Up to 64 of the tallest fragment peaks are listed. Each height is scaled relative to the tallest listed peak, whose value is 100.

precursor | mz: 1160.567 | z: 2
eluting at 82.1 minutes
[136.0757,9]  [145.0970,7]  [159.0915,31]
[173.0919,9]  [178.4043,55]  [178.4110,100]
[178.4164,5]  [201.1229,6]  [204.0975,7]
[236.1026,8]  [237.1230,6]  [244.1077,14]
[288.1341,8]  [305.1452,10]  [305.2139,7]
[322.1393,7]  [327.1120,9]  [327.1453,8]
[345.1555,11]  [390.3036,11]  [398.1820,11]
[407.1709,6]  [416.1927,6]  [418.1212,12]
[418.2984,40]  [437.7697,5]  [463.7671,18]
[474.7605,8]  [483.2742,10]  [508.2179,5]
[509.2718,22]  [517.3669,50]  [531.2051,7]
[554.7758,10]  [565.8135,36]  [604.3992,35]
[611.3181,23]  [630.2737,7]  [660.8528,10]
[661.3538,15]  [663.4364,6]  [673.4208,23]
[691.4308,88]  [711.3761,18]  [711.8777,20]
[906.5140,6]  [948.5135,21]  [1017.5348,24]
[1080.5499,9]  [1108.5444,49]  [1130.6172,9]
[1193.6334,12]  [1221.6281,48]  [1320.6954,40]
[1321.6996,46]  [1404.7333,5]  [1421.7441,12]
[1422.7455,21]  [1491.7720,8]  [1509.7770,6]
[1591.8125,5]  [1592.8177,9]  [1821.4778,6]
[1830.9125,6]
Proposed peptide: [+304.2071]-LVSSPC[+57.0215]C[+57.0215]IVTSTYGWTAN - 99%
Matched intensity: 61%
Bond coverage: 11 of 17
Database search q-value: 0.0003
Precursor neutral mass: 2319.119 Da
Peptide ends: one end was not made by the enzyme
Fragment annotation:
691.4308 b4
517.3669 b2
1108.5444 b7
1221.6281 b8
1321.6996 b9+i
418.2984 b1
1320.6954 b9
604.3992 b3
159.0915 imm. W
673.4208 b4-H2O
1422.7455 b10+i
948.5135 b6
244.1077 internal GW
1421.7441 b10
1193.6334 a8
418.1212 internal PC[+57.0215]C[+57.0215]
390.3036 a1
345.1555 internal GWT
305.1452 y3
136.0757 imm. Y
1080.5499 a7
1592.8177 b12-H2O+i
173.0919 internal TA
288.1341 internal WT
327.1453 internal GWT-H2O
531.2051 internal PC[+57.0215]C[+57.0215]I
322.1393 internal TYG
145.0970 internal TA-CO
305.2139 whole tag
204.0975 y2
630.2737 internal PC[+57.0215]C[+57.0215]IV
663.4364 a4
201.1229 internal VT
407.1709 internal YGW
416.1927 internal GWTA
1591.8125 b12-H2O
508.2179 internal TYGW

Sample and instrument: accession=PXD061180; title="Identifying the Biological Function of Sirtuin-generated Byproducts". Organism(s): Homo sapiens. The sample: strain: HCT116; material: cell lysate; extract: soluble fraction after 48-58 °C heat gradient; multiplexed treatments: water control, O-acetyl-ADP-ribose, ADP-ribose, nicotinamide, NAD, AMP (1 mM each). Digested with trypsin. The instrument in this experiment was Orbitrap Fusion Lumos; ions were fragmented by HCD.